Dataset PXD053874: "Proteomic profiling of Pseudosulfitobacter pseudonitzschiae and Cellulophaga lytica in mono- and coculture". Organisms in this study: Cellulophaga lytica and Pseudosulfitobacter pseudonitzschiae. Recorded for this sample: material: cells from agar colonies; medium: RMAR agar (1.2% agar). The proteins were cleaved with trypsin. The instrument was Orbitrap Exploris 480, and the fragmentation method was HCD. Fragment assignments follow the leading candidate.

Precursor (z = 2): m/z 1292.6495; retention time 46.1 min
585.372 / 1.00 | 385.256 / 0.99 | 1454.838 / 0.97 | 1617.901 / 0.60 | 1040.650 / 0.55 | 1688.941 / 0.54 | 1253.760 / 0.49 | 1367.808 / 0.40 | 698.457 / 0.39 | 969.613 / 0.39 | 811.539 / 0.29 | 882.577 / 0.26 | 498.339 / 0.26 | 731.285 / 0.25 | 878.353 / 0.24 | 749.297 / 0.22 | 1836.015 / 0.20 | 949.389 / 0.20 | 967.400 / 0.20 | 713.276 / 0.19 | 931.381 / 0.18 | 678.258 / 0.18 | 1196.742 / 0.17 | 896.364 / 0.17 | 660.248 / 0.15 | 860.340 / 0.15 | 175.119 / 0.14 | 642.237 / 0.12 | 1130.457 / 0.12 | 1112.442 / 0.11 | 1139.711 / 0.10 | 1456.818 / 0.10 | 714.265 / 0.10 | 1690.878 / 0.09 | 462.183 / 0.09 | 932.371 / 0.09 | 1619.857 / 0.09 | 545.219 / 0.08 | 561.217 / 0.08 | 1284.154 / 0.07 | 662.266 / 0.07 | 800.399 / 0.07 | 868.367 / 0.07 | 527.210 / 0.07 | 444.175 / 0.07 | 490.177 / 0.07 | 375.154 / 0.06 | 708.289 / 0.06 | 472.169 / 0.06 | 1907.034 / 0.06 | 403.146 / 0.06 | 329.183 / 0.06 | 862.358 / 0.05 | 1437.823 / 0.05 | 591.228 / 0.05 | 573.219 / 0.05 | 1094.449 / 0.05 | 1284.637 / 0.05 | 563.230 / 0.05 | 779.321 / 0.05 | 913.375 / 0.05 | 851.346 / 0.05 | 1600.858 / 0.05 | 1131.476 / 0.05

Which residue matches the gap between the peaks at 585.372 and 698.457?
Measured gap 113.085 versus residue mass 113.084: a match to leucine or isoleucine (L/I).

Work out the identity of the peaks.
175.119 is y1 +R, 385.256 is y3 +PL, 498.339 is y4 +L, 585.372 is y5 +S, 698.457 is y6 +I, 811.539 is y7 +L, 882.577 is y8 +A, 969.613 is y9 +S, 1040.650 is y10 +A, 1139.711 is y11 +V, 1196.742 is y12 +G, 1253.760 is y13 +G, 1367.808 is y14 +N, 1454.838 is y15 +S, 1617.901 is y16 +Y, 1688.941 is y17 +A, 1836.015 is y18 +F, 1907.034 is y19 +A, 462.183 is b5, 563.230 is b6 +T, 678.258 is b7 +D, 749.297 is b8 +A, 896.364 is b9 +F, 967.400 is b10 +A, 1130.457 is b11 +Y, 1437.823 is y15-NH3, 1600.858 is y16-NH3, 444.175 is b5-H2O, 545.219 is b6-H2O, 660.248 is b7-H2O, 731.285 is b8-H2O, 878.353 is b9-H2O, 949.389 is b10-H2O, 1112.442 is b11-H2O, 868.367 is a9, 329.183 is int VASA, 375.154 is int TGTD, 403.146 is int DTDA

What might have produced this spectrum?
STGTDTDAFAYSNGGVASALISLPLR
Confidence in the match: firm
Competing matches: none

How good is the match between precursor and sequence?
m/z (calc) = 1292.6481; error = +1.1 ppm.